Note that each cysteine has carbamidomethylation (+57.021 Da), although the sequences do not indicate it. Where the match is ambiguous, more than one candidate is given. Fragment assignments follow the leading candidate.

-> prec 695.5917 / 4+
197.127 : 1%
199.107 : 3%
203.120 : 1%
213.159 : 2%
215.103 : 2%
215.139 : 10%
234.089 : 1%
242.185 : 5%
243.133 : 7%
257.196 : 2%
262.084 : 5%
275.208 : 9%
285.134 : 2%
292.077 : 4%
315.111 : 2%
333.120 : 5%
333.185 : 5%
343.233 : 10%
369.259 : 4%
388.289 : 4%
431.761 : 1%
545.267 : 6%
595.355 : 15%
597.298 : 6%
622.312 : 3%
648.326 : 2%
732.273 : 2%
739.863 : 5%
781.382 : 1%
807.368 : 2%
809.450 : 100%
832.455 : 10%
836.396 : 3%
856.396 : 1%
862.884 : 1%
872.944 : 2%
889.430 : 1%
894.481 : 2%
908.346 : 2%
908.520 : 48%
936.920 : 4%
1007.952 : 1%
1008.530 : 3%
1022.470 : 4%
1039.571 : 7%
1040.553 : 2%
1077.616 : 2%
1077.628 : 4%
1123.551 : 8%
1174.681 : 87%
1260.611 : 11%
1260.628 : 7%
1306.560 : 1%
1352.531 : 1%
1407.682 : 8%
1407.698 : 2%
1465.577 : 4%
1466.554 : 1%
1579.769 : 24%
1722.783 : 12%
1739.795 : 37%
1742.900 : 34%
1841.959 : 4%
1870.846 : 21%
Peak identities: 275.208 (y_2 +KK) | 388.289 (y_3 +L) | 894.481 (y_7) | 1008.530 (y_8 +N) | 1123.551 (y_9 +D) | 1260.628 (y_10 +H) | 1407.698 (y_11 +F) | 739.863 (y_12++ +A) | 1579.769 (y_13 +T) | 1739.795 (y_14 +C) | 1870.846 (y_15 +M) | 213.159 (b_2 +LV) | 369.259 (b_3 +R) | 595.355 (b_5 +PE) | 809.450 (b_7 +VD) | 908.520 (b_8 +V) | 1039.571 (b_9 +M) | 257.196 (y_2-H2O) | 781.382 (y_13-H2O++) | 1722.783 (y_14-NH3) | 215.103 (internal-VD) | 234.089 (internal-CT-CO) | 242.185 (internal-LK) | 262.084 (internal-CT) | 285.134 (internal-FH) | 292.077 (internal-MC) | 315.111 (internal-CTA-H2O) | 333.120 (internal-CTA)
Candidate: LVRPEVDVMCTAFHDNEETFLKK as its M+1 isotope (90%)
Modifications: only the fixed ones
Matched intensity: 58%
Cleavages seen: 15 of 22
Protein: Albumin (ALB, P02768)
Taxon: Homo sapiens

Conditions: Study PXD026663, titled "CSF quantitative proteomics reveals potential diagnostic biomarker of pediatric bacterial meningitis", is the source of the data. Taxon: Homo sapiens. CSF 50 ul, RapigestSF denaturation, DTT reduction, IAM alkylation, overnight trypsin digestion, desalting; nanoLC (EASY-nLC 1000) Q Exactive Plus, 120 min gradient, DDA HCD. Conditions of this sample: material: cerebrospinal fluid. The sample was digested using trypsin. The software merged each recognised isotope cluster into one peak at charge 1.